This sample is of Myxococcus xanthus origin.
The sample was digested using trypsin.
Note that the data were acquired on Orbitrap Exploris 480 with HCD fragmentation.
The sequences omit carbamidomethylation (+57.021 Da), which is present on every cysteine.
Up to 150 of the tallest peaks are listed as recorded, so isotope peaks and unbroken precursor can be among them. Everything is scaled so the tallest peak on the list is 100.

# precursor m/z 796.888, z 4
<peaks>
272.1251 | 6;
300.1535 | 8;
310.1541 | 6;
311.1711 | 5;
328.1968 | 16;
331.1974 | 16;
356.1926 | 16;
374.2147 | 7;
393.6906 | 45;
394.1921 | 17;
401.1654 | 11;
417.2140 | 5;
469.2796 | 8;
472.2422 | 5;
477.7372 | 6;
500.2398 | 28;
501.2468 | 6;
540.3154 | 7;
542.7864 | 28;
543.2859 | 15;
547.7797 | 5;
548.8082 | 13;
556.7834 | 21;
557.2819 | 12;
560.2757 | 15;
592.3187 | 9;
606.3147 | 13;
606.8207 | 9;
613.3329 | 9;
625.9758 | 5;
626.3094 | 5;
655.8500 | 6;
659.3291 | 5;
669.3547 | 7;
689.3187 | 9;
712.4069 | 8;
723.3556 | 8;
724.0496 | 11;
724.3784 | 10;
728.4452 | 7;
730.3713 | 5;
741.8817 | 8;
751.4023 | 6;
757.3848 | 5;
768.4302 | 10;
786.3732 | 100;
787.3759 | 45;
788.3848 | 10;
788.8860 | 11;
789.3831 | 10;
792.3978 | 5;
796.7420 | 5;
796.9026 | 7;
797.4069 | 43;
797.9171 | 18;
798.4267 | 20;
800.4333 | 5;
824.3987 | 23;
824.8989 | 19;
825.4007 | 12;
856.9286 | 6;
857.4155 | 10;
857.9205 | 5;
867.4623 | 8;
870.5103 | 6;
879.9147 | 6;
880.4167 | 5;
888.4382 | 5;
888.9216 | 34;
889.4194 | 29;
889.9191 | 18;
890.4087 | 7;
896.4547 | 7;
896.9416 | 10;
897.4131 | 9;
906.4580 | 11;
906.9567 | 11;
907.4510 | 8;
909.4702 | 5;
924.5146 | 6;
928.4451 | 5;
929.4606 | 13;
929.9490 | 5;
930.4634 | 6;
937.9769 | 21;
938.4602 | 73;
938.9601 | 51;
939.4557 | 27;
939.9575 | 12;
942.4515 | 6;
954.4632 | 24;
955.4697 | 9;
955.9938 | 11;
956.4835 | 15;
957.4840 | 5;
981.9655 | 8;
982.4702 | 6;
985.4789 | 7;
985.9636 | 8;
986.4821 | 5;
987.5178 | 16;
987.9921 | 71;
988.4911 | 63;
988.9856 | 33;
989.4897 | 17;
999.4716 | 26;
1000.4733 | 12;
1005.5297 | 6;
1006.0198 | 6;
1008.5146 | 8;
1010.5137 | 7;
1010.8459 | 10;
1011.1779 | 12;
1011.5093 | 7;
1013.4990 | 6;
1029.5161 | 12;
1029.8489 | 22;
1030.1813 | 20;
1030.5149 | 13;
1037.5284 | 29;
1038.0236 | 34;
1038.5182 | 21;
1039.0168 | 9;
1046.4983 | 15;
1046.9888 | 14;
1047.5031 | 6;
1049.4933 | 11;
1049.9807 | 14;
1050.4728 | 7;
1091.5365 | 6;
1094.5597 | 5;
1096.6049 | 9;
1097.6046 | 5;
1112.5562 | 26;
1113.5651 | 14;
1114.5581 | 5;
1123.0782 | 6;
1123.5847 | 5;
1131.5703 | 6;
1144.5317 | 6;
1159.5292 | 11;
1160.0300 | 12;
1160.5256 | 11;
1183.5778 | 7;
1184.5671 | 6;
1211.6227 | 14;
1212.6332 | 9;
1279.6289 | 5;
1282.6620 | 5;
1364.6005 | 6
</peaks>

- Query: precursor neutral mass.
  Result 3183.523 Da; calc: (m/z − 1.00728) × 4.

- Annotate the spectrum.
  * 272.1251 = y6-NH3 2+
* 300.1535 = int AEV
* 328.1968 = a4
* 356.1926 = b4
* 374.2147 = y4
* 393.6906 = y8 2+
* 394.1921 = y8 2+ 13C
* 469.2796 = b5
* 477.7372 = y10 2+
* 501.2468 = int YHVT
* 540.3154 = b6
* 560.2757 = y6
* 669.3547 = b7
* 689.3187 = y7
* 751.4023 = b8-NH3
* 768.4302 = b8
* 786.3732 = y8
* 787.3759 = y8 13C
* 788.3848 = y8 13C2
* 789.3831 = y8 13C3
* 792.3978 = prec-H2O 4+
* 857.4155 = y9
* 924.5146 = b10
* 928.4451 = y18 2+
* 954.4632 = y10
* 955.4697 = y10 13C
* 1049.4933 = y21 2+
* 1159.5292 = y23 2+
* 1160.0300 = y23 2+ 13C
* 1160.5256 = y23 2+ 13C2
* 1183.5778 = y12
* 1282.6620 = y13

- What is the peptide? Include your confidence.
  GANILAEVVGYGANSDAYHVTQPAPEGEGAAR (confident)

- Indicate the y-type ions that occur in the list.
  y4, y6, y7, y8, y9, y10, y12, y13, y18, y21 and y23.